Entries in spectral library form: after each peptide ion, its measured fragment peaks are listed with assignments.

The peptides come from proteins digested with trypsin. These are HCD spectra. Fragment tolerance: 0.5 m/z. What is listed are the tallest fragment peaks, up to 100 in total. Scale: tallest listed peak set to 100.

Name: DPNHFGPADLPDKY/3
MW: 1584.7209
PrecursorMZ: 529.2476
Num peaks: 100
129.10 72
130.09 11
135.09 9
136.09 22 imm(Y)
141.06 7
144.08 7
147.08 17
155.09 7
159.08 21
160.07 18
161.03 11
165.11 7
176.00 11
178.05 100
179.06 12
183.06 7
185.10 16 a_2
187.10 6
195.12 8 b_2-H2O
196.12 9
199.08 7
201.20 12
202.11 6
205.06 6
207.12 7
209.06 7
210.04 36
211.07 13
212.09 20
213.12 16
217.10 9
226.15 17
229.15 9
235.05 7
242.09 6
244.19 25
245.05 6
253.19 11
254.12 10
257.12 8
260.03 5
261.56 17
262.03 14
267.20 31
274.20 7
284.21 12
285.14 10
292.09 8
293.17 9 y_2-NH3
294.17 8
295.14 6
310.21 33 y_2
313.08 6
315.76 6
323.18 8
325.09 5
333.20 11
341.22 30
342.21 10
347.42 5
349.06 9
359.26 7
369.23 7
416.21 7
418.68 8
425.07 7
427.18 6
434.29 7
436.34 11
447.91 5
454.20 5
456.25 6
464.21 14 b_4
465.26 6 b_4 13C
468.21 9
496.24 7
522.36 31 y_4
523.33 6 y_4 13C
549.31 7
553.29 12
579.31 5
583.32 10 a_5
611.34 13 b_5
618.33 7 y_5-NH3
625.27 5
635.34 9 y_5
636.35 17
650.39 7
651.36 7
668.36 26 b_6
669.35 6 b_6 13C
739.38 8
746.43 11
747.42 24 b_7-H2O
764.48 22
836.49 16 b_8
837.42 7 b_8 13C
911.48 12
951.46 18 b_9
952.53 8 b_9 13C
ID confidence: very high

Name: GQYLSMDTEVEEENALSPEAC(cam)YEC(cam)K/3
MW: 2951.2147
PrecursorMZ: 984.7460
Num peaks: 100
144.02 14
147.19 14 y_1
163.05 9
169.11 16 b_2-NH3
171.12 11
176.05 11
178.09 100
185.15 13
186.10 66 b_2
187.11 17
195.06 18
199.16 19
203.02 9
204.06 30
205.04 17
209.97 60
212.03 17
227.06 15
241.07 14
244.06 20
247.10 9
249.29 17
256.12 9
260.05 13
262.03 14
274.13 16
284.21 13
286.16 15
290.13 10
296.17 11
298.10 20
307.19 25 y_2
315.10 25
331.14 12
341.12 15
349.21 40 b_3
356.10 9
365.16 13
367.12 11
370.20 10
377.16 10
399.24 11
400.14 10
418.26 13 y_3-H2O
422.16 15
434.25 10
436.22 13 y_3
447.11 10
448.17 9
453.16 14
458.17 14
462.26 12 b_4
463.24 10
497.23 13
524.22 11
528.78 23
529.23 11
543.27 10
560.32 10
564.30 9
581.31 12 y_4-H2O
599.28 36 y_4
600.27 11 y_4 13C
610.35 11
621.37 10
696.37 10
711.46 11
712.38 12
713.33 17
750.44 13
759.39 32 y_5
777.49 25
808.52 47
809.53 43
811.49 10
812.41 21 y_6-H2O
813.50 10
830.44 33 y_6
831.47 9 y_6 13C
832.44 13
918.63 9
920.74 17
921.40 10
959.48 22 y_7
1017.53 10
1018.67 17
1019.67 28
1056.54 86 y_8
1057.57 59 y_8 13C
1058.55 31
1097.60 13 b_20^2+
1098.67 12
1143.54 58 y_9
1144.56 41 y_9 13C
1145.54 15
1192.66 13
1193.66 16
1235.69 12
1256.85 11
1257.62 13
ID confidence: very high